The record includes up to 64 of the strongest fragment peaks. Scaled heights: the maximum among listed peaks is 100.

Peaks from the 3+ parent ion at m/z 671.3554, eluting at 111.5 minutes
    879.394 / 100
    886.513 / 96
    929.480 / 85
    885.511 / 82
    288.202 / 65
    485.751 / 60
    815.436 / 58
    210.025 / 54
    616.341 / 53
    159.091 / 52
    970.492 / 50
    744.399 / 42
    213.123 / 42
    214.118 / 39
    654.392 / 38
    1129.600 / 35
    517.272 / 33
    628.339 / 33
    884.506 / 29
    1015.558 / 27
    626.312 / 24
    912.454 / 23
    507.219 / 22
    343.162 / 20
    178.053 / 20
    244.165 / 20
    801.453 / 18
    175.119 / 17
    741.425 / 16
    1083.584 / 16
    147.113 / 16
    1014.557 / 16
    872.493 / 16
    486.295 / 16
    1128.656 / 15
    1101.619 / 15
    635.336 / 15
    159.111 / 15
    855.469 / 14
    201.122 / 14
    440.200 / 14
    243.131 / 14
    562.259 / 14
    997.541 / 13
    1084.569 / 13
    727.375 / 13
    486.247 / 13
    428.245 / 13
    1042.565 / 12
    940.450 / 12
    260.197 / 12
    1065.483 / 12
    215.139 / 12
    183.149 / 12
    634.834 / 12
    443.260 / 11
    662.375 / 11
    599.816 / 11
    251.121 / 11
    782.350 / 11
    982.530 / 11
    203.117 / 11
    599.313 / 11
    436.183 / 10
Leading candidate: RKDVEINDLNAQVNDLR (confidence 0.99)
Mods: none
Formula: C83H142N28O30
Monoisotopic mass: 2011.0447 Da
Intensity explained: 39%
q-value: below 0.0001
Measured neutral mass: 2011.044 Da
Residues whose order the peaks leave open: R1-E5, N14-D15
Fragment ions:
| m/z | ion |
|---|---|
| 929.48 | y8 |
| 288.20 | y2 |
| 485.75 | b8++ |
| 815.44 | y7 |
| 616.34 | y5 |
| 970.49 | b8 |
| 744.40 | y6 |
| 517.27 | y4 |
| 628.34 | b5 |
| 912.45 | y8-NH3 |
| 343.16 | int IND |
| 175.12 | y1 |
| 741.43 | b6 |
| 1083.58 | b9 |
| 635.34 | b11++ M+1 |
| 855.47 | b7 |
| 727.38 | y6-NH3 |
| 1042.57 | y9 |
| 634.83 | b11++ |
| 599.82 | b10++ M+1 |
| 599.31 | b10++ |

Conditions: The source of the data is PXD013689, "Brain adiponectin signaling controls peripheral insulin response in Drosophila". Biological source: Drosophila melanogaster. Recorded for this sample: material: whole larvae lysate; extract: anti-Myc immunoprecipitation. Proteins were digested with trypsin. Instrument used: Q Exactive.